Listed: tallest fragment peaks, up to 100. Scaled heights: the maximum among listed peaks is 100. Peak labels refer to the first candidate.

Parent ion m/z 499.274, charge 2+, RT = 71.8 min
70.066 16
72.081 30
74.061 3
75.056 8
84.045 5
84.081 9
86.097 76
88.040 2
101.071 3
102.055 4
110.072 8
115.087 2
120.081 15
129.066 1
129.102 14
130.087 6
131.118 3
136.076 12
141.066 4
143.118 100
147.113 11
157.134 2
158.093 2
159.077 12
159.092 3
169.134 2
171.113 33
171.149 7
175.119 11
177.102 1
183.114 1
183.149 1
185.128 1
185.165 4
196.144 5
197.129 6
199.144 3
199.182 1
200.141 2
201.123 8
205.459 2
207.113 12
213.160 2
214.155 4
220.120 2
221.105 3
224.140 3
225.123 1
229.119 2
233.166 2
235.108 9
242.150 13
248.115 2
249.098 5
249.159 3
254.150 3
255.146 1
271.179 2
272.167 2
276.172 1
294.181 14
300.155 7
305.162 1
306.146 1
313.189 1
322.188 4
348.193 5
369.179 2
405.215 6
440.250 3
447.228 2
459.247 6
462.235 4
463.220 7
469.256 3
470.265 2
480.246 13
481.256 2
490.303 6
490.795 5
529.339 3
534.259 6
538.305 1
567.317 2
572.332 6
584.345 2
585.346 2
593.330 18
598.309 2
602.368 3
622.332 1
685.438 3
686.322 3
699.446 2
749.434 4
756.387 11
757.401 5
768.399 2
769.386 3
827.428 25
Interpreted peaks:
147.113 → y1 +K
294.181 → y2 +F
480.246 → y3 +E[Carbamidomethyl]
593.330 → y4 +I
756.387 → y5 +Y
827.428 → y6 +A
171.113 → b2 +GI
242.150 → b3 +A
405.215 → b4 +Y
129.102 → y1-H2O
130.087 → y1-NH3
276.172 → y2-H2O
462.235 → y3-H2O
463.220 → y3-NH3
224.140 → b3-H2O
143.118 → a2
214.155 → a3
157.134 → internal IA-CO
185.128 → internal IA
207.113 → internal AY-CO
235.108 → internal AY
300.155 → internal IE[Carbamidomethyl]
348.193 → internal IAY
534.259 → internal AYIE[Carbamidomethyl]
84.081 → imm(K-NH3)
86.097 → imm(L/I)
120.081 → imm(F)
136.076 → imm(Y)
Candidates, best first: {"GIAYIE[Carbamidomethyl]FK": "fairly high, 90%"}
Modified residues: carbamidomethylation on E6
Molecular formula: C48H72N10O13
Share of listed intensity explained: 62%
Bonds covered: 6 of 7
From protein: Nucleolin (NCL, P19338)
Location: 430-437
Taxon: Homo sapiens
Precursor neutral mass: 996.533 Da

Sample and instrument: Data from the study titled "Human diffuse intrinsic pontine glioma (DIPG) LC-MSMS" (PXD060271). The sample was sourced from Homo sapiens. The sample was digested using trypsin. Fragmentation: HCD; instrument: Q Exactive HF.